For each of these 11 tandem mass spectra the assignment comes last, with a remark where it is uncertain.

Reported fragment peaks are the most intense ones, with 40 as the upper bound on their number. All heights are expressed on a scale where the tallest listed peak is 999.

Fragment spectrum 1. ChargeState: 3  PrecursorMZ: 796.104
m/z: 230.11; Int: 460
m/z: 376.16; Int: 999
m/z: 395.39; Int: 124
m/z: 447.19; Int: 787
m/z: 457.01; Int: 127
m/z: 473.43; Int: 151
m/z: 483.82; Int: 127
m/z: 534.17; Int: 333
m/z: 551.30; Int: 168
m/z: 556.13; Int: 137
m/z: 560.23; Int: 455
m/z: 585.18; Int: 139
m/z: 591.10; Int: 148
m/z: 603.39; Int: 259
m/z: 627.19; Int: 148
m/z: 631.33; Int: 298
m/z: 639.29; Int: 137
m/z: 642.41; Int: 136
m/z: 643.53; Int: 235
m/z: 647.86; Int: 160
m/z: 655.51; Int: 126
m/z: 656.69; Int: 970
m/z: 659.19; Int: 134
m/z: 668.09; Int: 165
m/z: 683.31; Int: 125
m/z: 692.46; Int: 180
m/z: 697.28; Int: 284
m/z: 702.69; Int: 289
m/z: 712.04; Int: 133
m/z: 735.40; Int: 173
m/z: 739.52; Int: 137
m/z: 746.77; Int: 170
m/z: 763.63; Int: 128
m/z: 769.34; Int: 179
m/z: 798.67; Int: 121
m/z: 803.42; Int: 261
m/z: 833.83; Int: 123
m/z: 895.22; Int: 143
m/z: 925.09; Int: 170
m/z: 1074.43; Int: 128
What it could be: unassigned

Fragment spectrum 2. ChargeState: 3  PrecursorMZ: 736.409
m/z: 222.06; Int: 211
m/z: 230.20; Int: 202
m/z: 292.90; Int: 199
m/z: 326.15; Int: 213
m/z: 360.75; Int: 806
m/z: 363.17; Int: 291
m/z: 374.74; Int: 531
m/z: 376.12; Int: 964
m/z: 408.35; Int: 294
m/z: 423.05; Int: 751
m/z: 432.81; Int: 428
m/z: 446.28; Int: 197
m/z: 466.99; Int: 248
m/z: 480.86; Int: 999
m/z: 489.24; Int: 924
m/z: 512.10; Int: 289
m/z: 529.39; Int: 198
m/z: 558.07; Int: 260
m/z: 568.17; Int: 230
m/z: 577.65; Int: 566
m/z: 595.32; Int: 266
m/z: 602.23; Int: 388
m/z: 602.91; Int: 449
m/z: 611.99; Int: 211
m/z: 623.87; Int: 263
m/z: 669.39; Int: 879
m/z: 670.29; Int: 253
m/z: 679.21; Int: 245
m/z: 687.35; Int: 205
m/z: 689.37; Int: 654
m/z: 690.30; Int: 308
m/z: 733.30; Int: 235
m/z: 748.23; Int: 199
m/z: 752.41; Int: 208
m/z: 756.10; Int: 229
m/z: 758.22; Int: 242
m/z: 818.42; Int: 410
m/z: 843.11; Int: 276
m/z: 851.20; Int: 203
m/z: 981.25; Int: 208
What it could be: {"(+229.16)-VGLST(+79.97)PPPPAYESIIK(+229.16)": "50%", "(+229.16)-VGLS(+79.97)TPPPPAYESIIK(+229.16)": "45%"}
These differ only in where the modification sits.
Peak annotations, taking the likeliest candidate: 376.12 -> y1, 489.24 -> y2, 602.23 -> y3, 689.37 -> y4, 818.42 -> y5, 623.87 -> y9²⁺, 568.17 -> b4-H2O, 669.39 -> b5-H3PO4, 480.86 -> b8-H3PO4²⁺, 529.39 -> b9-H3PO4²⁺, 670.29 -> b5-H3PO4 iso1, 690.30 -> y4 iso1

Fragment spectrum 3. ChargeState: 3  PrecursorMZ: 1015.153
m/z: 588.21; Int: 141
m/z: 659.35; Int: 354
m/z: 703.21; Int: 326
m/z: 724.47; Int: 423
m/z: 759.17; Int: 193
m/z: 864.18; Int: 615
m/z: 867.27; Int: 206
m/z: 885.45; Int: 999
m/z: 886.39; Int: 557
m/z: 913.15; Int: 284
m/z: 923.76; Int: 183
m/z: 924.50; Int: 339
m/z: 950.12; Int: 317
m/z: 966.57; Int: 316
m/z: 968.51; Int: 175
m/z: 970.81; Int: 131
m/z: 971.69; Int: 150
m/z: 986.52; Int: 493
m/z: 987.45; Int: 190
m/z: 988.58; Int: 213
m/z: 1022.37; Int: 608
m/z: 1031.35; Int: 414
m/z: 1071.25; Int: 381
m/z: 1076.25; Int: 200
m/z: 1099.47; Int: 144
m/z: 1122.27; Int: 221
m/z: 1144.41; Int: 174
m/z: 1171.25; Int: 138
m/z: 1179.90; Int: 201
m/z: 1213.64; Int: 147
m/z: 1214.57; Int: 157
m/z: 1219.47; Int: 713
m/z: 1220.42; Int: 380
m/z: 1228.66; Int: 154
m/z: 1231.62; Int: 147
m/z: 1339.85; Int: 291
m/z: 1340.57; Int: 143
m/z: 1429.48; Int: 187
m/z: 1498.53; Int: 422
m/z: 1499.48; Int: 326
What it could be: {"(+229.16)-QDDDLNC(+57.02)EPLS(+79.97)PHNITPEPVSK(+229.16)": "99%"}
Molecular formula: C121[13C]8H206N31[15N]2O47PS
Peak annotations: 659.35 -> y4, 885.45 -> y6, 986.52 -> y7, 1099.47 -> y8, 1213.64 -> y9, 724.47 -> y11²⁺, 913.15 -> y14²⁺, 1171.25 -> y18²⁺, 1228.66 -> y19²⁺, 588.21 -> b3, 703.21 -> b4, 1219.47 -> b8, 1429.48 -> b10, 1122.27 -> y18-H3PO4²⁺, 923.76 -> b14-H3PO4²⁺, 1144.41 -> b18-H3PO4²⁺, 864.18 -> y14-H3PO4²⁺ or y13²⁺, 968.51 -> y7-H2O or y15-H2O²⁺, 886.39 -> y6 iso1, 987.45 -> y7 iso1, 1220.42 -> b8 iso1

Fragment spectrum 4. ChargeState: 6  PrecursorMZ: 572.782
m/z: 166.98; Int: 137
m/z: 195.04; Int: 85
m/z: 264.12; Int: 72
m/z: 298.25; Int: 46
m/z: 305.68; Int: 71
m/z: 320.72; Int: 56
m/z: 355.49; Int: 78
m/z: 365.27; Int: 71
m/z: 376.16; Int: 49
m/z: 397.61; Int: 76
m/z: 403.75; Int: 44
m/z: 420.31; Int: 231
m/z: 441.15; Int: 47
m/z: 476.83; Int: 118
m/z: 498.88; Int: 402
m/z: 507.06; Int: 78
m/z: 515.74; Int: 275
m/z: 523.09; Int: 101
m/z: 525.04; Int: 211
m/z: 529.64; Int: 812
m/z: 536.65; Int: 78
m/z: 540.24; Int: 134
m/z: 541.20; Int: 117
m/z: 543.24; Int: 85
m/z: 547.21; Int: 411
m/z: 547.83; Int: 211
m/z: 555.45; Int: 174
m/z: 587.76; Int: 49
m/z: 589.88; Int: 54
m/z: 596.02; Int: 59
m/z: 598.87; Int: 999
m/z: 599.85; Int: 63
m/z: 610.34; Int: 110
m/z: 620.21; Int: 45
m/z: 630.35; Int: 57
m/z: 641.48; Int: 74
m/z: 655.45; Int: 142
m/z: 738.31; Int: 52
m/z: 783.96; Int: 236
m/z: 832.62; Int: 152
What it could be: {"(+229.16)-EVHDELEDLPS(+79.97)PPPPLS(+79.97)PPPTTSPHK(+229.16)": "95%"}
Molecular formula: C142[13C]8H235N33[15N]2O52P2
Peak annotations: 376.16 -> y1, 610.34 -> y3, 305.68 -> y3²⁺, 498.88 -> y7²⁺, 547.21 -> y8²⁺, 596.02 -> y9²⁺, 298.25 -> b3²⁺, 420.31 -> b5²⁺, 476.83 -> b6²⁺, 598.87 -> b8²⁺, 655.45 -> b9²⁺, 630.35 -> y10-H3PO4²⁺, 783.96 -> y13-H3PO4²⁺, 738.31 -> b11-H3PO4²⁺

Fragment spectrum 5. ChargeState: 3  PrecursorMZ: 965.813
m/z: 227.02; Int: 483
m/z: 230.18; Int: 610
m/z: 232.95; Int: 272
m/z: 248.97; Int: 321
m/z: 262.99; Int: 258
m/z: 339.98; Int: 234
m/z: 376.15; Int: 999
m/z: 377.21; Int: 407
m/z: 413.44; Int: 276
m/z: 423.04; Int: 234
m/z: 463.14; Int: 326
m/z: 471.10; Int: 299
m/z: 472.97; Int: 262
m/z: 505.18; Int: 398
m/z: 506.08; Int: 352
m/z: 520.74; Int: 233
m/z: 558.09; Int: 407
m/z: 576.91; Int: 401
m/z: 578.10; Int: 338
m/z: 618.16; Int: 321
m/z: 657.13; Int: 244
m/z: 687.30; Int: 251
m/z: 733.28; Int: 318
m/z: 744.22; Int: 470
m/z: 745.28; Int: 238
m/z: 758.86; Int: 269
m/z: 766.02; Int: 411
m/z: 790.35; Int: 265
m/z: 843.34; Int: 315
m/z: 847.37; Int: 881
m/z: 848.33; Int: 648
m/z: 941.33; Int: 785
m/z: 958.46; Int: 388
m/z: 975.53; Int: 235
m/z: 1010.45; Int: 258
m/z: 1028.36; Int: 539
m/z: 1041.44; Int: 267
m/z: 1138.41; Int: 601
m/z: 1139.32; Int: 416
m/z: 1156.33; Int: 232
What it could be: {"(+229.16)-SGTT(+79.97)WVSQILDM(+15.99)IYQGGDLEK(+229.16)": "60%", "(+229.16)-SGT(+79.97)TWVSQILDM(+15.99)IYQGGDLEK(+229.16)": "25%", "(+229.16)-S(+79.97)GTTWVSQILDM(+15.99)IYQGGDLEK(+229.16)": "10%"}
These differ only in where the modification sits.
Peak annotations, taking the likeliest candidate: 376.15 -> y1, 505.18 -> y2, 618.16 -> y3, 733.28 -> y4, 790.35 -> y5, 847.37 -> y6, 975.53 -> y7, 1138.41 -> y8, 941.33 -> b6, 471.10 -> b6²⁺, 1028.36 -> b7, 1156.33 -> b8, 744.22 -> b5-H3PO4, 843.34 -> b6-H3PO4, 745.28 -> b5-H3PO4 iso1, 1139.32 -> y8 iso1

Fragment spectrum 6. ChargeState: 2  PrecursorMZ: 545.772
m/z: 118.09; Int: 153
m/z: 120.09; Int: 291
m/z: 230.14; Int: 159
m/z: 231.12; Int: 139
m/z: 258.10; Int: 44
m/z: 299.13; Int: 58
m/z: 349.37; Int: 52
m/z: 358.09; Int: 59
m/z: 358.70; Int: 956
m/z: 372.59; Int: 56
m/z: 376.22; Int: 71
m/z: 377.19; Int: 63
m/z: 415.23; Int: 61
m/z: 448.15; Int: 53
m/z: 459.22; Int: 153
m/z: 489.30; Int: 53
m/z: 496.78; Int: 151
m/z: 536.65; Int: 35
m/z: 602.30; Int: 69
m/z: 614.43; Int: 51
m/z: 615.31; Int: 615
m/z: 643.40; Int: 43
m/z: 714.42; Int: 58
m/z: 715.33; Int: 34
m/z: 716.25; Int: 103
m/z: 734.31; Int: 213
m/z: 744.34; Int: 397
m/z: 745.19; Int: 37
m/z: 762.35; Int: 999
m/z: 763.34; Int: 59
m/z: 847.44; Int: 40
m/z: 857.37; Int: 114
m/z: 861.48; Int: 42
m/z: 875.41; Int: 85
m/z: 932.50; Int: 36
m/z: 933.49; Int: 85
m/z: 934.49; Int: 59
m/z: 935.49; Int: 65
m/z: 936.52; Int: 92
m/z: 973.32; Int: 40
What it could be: {"(+229.16)-QTSS(+79.97)FLV": "80%", "(+229.16)-QTS(+79.97)SFLV": "15%"}
These differ only in where the modification sits.
Peak annotations, taking the likeliest candidate: 118.09 -> y1, 231.12 -> y2, 358.09 -> b1, 459.22 -> b2, 973.32 -> b6, 615.31 -> b4-H3PO4, 762.35 -> b5-H3PO4, 875.41 -> b6-H3PO4, 496.78 -> prec-H3PO4²⁺, 536.65 -> prec-H2O²⁺, 120.09 -> imm. F, 763.34 -> b5-H3PO4 iso1

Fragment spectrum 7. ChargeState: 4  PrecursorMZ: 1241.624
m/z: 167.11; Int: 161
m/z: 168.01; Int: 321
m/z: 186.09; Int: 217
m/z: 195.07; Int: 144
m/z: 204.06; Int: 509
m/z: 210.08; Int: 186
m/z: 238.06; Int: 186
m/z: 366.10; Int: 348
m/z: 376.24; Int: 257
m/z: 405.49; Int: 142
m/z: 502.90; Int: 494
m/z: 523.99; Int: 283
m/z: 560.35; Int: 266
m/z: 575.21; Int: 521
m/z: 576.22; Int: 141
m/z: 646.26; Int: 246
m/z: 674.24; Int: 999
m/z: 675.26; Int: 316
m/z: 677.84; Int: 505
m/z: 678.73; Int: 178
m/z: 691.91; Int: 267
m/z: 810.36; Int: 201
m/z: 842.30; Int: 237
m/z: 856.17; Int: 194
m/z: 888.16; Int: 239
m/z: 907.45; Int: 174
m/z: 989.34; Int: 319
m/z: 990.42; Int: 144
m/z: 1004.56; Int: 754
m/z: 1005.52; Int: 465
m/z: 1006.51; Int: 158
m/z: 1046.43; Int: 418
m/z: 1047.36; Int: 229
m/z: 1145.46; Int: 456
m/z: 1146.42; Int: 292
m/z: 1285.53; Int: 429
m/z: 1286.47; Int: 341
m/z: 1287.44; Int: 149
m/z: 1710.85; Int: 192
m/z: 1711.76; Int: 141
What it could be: no peptide assigned

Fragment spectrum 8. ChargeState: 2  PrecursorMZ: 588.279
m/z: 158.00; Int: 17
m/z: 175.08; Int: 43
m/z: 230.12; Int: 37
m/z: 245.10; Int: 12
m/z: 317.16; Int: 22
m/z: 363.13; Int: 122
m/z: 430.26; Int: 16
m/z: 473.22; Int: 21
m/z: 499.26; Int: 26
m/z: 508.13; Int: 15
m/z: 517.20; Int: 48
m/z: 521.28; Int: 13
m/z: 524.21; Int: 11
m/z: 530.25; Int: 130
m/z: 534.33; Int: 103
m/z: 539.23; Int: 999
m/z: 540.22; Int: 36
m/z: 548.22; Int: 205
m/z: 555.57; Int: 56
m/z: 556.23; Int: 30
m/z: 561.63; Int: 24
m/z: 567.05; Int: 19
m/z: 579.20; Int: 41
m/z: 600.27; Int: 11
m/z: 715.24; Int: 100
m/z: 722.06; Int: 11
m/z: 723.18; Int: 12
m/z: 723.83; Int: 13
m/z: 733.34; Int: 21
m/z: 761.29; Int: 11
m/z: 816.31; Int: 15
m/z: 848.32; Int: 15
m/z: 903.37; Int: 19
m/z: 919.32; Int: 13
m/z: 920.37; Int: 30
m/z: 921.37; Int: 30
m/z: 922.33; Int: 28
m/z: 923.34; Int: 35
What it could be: {"(+229.16)-SLS(+79.97)TDTSR": "60%", "(+229.16)-SLST(+79.97)DTSR": "30%", "(+229.16)-SLSTDT(+79.97)SR": "5%"}
These differ only in where the modification sits.
Peak annotations, taking the likeliest candidate: 175.08 -> y1, 363.13 -> y3, 317.16 -> b1, 761.29 -> y7-H3PO4, 499.26 -> b3-H3PO4, 600.27 -> b4-H3PO4, 715.24 -> b5-H3PO4, 816.31 -> b6-H3PO4, 903.37 -> b7-H3PO4, 539.23 -> prec-H3PO4²⁺

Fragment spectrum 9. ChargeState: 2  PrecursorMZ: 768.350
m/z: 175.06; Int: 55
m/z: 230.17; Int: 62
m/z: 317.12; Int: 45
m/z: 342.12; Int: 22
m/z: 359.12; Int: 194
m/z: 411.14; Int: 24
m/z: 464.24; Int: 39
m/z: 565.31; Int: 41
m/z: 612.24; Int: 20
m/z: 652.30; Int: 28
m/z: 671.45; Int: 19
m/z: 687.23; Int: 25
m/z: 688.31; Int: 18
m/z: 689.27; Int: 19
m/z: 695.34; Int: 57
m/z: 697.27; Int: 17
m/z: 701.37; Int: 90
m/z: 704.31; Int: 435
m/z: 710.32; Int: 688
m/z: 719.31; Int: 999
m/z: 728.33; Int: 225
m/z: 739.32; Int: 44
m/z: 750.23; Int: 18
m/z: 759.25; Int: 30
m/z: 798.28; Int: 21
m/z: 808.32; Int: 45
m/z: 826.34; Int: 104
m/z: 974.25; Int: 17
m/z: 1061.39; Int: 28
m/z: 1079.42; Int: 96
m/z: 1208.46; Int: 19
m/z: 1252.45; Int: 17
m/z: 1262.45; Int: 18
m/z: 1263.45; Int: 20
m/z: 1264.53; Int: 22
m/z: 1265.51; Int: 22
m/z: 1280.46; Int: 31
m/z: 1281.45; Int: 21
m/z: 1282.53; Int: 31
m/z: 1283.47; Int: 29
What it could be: {"(+229.16)-SFTSSSPSS(+79.97)PSR": "90%", "(+229.16)-SFTSSSPS(+79.97)SPSR": "10%"}
These differ only in where the modification sits.
Molecular formula: C58[13C]4H100N16[15N]O26P
Peak annotations, taking the likeliest candidate: 175.06 -> y1, 359.12 -> y3, 710.32 -> y6, 317.12 -> b1, 464.24 -> b2, 565.31 -> b3, 652.30 -> b4, 739.32 -> b5, 826.34 -> b6, 342.12 -> y3-NH3, 612.24 -> y6-H3PO4, 808.32 -> b6-H2O, 1079.42 -> b9-H3PO4, 1263.45 -> b11-H3PO4, 798.28 -> a6, 719.31 -> prec-H3PO4²⁺, 759.25 -> prec-H2O²⁺

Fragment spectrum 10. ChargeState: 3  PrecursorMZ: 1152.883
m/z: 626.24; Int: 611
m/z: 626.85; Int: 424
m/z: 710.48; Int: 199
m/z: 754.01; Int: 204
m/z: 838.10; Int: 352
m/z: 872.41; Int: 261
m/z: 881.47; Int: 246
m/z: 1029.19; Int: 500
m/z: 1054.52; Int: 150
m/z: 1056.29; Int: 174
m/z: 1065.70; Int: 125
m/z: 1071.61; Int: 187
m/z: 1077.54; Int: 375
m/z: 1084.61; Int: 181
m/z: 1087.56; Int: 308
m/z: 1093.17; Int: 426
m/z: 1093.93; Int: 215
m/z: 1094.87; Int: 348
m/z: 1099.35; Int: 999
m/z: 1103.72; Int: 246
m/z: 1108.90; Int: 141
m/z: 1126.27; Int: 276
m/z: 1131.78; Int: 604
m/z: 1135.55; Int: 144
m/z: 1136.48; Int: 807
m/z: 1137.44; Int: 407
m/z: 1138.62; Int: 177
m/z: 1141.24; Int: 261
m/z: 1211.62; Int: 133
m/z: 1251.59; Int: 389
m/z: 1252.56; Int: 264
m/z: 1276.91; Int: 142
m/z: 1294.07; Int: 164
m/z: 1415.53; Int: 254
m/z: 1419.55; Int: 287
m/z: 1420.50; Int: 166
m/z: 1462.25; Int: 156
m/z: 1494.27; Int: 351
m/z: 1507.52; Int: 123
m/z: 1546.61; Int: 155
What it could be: unassigned

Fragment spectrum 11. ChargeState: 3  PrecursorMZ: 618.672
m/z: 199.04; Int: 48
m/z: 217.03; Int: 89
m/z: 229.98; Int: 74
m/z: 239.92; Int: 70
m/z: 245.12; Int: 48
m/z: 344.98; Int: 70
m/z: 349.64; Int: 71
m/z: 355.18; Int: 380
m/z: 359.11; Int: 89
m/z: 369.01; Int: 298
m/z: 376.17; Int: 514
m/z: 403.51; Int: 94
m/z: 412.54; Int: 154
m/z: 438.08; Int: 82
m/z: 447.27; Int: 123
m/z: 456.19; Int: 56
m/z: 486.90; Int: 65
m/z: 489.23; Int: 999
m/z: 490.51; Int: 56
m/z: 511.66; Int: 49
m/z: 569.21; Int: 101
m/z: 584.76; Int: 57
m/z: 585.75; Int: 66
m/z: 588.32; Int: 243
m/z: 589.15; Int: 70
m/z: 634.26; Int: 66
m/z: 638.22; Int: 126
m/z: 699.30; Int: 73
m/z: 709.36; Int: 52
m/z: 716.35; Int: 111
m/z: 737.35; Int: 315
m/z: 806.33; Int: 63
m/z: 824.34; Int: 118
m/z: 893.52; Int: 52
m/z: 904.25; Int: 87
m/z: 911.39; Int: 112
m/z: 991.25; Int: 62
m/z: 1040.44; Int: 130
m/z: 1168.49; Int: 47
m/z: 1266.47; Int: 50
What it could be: {"(+229.16)-EPIS(+79.97)VSSEQVLK(+229.16)": "80%", "(+229.16)-EPISVS(+79.97)SEQVLK(+229.16)": "15%", "(+229.16)-EPISVSS(+79.97)EQVLK(+229.16)": "5%"}
These differ only in where the modification sits.
Peak annotations, taking the likeliest candidate: 376.17 -> y1, 489.23 -> y2, 245.12 -> y2²⁺, 588.32 -> y3, 716.35 -> y4, 359.11 -> b1, 569.21 -> b3, 1266.47 -> b9, 438.08 -> b2-H2O, 638.22 -> b4-H3PO4, 737.35 -> b5-H3PO4, 824.34 -> b6-H3PO4, 904.25 -> b6-H2O, 412.54 -> b6-H3PO4²⁺, 911.39 -> b7-H3PO4, 1040.44 -> b8-H3PO4, 1168.49 -> b9-H3PO4, 584.76 -> b9-H3PO4²⁺, 589.15 -> y3 iso1

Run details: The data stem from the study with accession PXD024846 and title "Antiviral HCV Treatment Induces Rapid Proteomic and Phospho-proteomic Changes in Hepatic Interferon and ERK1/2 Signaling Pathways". The sample derives from Homo sapiens. The instrument used was Orbitrap Fusion. MS2 resolution: low (0.5 m/z tolerance).